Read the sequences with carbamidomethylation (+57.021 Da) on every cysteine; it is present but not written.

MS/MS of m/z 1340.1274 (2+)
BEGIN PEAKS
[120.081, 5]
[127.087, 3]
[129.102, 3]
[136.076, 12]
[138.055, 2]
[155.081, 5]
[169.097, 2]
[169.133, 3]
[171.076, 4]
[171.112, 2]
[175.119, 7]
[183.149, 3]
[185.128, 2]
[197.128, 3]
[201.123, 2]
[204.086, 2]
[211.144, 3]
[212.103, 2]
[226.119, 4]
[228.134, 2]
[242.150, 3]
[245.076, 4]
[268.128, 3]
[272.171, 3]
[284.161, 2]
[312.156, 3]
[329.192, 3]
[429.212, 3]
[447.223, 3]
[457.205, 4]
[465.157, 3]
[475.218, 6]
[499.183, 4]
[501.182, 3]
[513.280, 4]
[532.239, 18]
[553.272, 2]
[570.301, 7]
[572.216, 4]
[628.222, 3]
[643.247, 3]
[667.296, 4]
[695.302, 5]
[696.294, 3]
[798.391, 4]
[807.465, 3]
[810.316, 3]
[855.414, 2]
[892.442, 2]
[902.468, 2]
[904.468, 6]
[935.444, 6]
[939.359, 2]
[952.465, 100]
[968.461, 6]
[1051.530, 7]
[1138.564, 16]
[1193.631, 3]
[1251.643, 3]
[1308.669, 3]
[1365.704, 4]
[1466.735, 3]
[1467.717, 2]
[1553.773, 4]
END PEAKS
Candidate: QLSYGYDEK(+42.01)STGGISVPGPMGPSGPR
Confidence: 90%
Modified residues: acetylation on K9
Bond coverage: 16 of 25
Protein match: Collagen alpha-1(I) chain (COL1A1, P02452)
Organism: Homo sapiens
Neutral mass: 2678.240 Da
Assigned peaks: {"127.09": "int. PG-CO", "136.08": "immonium Y", "155.08": "int. PG", "169.13": "int. VP-CO", "171.11": "int. GI", "175.12": "y1", "197.13": "int. VP", "201.12": "int. LS", "228.13": "int. GGI", "242.15": "b2", "245.08": "int. DE", "272.17": "y2", "284.16": "int. SVP", "312.16": "b3-NH3", "329.19": "y3", "475.22": "b4-NH3", "499.18": "int. YGYD", "513.28": "y5", "532.24": "b5-NH3", "553.27": "y6-NH3", "570.30": "y6", "695.30": "b6-NH3", "798.39": "y8", "855.41": "y9", "935.44": "y10-NH3", "952.47": "y10", "1051.53": "y11", "1138.56": "y12", "1251.64": "y13", "1308.67": "y14", "1365.70": "y15", "1466.74": "y16", "1553.77": "y17"}

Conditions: Sampled organism(s): Homo sapiens. The sample: material: breast tumour tissue (FFPE) spiked with super-SILAC mix. Note that fragmentation was by HCD.